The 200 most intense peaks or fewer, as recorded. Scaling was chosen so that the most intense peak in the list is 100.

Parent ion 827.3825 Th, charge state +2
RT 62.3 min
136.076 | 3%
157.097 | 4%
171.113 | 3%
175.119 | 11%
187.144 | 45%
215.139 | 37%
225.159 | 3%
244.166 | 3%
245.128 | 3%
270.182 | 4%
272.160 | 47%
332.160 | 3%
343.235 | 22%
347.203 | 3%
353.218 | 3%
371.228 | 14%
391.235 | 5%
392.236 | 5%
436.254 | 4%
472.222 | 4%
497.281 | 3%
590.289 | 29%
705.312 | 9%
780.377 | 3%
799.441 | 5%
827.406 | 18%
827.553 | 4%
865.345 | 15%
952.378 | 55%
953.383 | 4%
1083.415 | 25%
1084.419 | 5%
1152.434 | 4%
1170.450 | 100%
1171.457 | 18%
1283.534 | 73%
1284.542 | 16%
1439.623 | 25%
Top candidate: TLGVISMSC[+57.0215]DNEATR, probability 99%
PTMs: carbamidomethylation on C9
Mass error: +0.4 ppm
Explained intensity: 90%
Bond coverage: 11 of 14
From protein: Ornithine aminotransferase (KK1_037542, A0A151RET5)
Organism: Cajanus cajan
Stretches of unproven order: T1-L2, N11-E12, A13-T14
Peak annotations:
1170.45,y10
1283.53,y11
952.38,y8
272.16,b3
187.14,a2
215.14,b2
590.29,y5
1083.42,y9
1439.62,y13
343.24,a4
1171.46,y10 isotope
1284.54,y11 isotope
865.35,y7
371.23,b4
175.12,y1
705.31,y6
1084.42,y9 isotope
953.38,y8 isotope
270.18,internal-LGV
1152.43,y10-H2O
157.10,internal-GV
171.11,internal-LG
353.22,b4-H2O
244.17,a3
347.20,y3

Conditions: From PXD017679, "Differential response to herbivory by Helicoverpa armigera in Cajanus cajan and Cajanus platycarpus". Sample: Cajanus cajan. Leaf proteomes of pod borer susceptible Cajanus cajan and resistant wild relative Cajanus platycarpus are compared after Helicoverpa armigera herbivory. The design likely includes control and herbivore-fed leaves at time points such as 96 h. The protein sample was treated with trypsin for digestion. Tandem mass spectra were obtained on Q Exactive HF.